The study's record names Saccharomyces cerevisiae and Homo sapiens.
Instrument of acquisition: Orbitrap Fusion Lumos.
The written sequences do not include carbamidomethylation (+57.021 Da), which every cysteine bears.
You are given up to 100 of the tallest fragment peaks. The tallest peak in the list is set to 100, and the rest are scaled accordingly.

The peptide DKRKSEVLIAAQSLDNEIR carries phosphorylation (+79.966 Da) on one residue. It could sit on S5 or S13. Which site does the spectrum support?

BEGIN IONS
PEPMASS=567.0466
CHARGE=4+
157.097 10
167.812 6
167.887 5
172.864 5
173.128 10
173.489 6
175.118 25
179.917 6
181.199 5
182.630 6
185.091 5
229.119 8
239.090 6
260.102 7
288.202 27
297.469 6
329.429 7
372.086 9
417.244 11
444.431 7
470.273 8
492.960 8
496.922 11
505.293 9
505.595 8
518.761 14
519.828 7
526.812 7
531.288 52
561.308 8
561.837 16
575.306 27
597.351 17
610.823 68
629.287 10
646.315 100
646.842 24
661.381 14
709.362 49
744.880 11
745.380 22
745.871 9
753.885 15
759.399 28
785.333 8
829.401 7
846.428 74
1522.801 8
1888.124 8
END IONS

The signal assigned to b9 2+ at 575.306, b10 2+ at 610.823 and y7 at 846.428 is compatible with S5 and not with S13. The modified site is S5, giving DKRKS(ph)EVLIAAQSLDNEIR.

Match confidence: 0.99
Fragment assignments: 175.118 (y1), 229.119 (internal-EV), 288.202 (y2), 417.244 (y3), 518.761 (b8 2+), 531.288 (y4), 561.837 (b10-H3PO4 2+), 575.306 (b9 2+), 597.351 (b5-H3PO4), 610.823 (b10 2+), 629.287 (y5-NH3), 646.315 (y5), 661.381 (b12-H3PO4 2+), 744.880 (b13-H2O 2+), 753.885 (b13 2+), 759.399 (y6), 829.401 (y7-NH3), 846.428 (y7)